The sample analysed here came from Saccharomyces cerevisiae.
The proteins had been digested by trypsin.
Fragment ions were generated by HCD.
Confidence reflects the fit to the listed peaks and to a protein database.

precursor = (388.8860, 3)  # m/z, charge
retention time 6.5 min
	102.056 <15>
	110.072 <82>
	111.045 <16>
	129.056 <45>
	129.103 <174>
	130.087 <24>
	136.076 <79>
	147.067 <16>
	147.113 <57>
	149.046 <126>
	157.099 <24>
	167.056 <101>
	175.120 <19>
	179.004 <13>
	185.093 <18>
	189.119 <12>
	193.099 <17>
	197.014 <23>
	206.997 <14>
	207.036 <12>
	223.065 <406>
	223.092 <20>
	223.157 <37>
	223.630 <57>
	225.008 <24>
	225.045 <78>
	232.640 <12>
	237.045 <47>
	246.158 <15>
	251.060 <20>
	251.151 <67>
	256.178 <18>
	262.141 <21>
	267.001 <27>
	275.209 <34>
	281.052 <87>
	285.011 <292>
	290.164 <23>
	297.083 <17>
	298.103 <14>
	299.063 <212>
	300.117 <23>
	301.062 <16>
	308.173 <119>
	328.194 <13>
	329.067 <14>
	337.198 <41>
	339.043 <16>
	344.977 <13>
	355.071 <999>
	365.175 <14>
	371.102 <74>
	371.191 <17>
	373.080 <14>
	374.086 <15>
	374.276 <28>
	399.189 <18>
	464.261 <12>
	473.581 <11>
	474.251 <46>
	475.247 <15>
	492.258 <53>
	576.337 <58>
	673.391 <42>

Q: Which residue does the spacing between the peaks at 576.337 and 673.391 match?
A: Here the gap is 97.054, a match for proline (P) with its residue mass of 97.053.

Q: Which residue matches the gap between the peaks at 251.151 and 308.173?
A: Here the gap is 57.022, a match for glycine (G) with its residue mass of 57.021.

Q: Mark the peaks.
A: 129.10 y1-H2O | 308.17 b3 | 110.07 imm. H | 251.15 b2 | 576.34 y5 | 147.11 y1 | 492.26 b5 | 474.25 b5-H2O | 673.39 y6 | 337.20 y6^2 | 223.16 a2 | 275.21 y2 | 374.28 y3 | 130.09 y1-NH3 | 290.16 b3-H2O | 328.19 y6-H2O^2 | 464.26 a5

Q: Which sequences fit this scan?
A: HLGPSPSDVKK [99%]

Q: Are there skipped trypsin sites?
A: 1 missed: after K10.

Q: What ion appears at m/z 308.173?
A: Peak m/z 308.173 -> b3: the first 3 residues (HLG), charge 1+.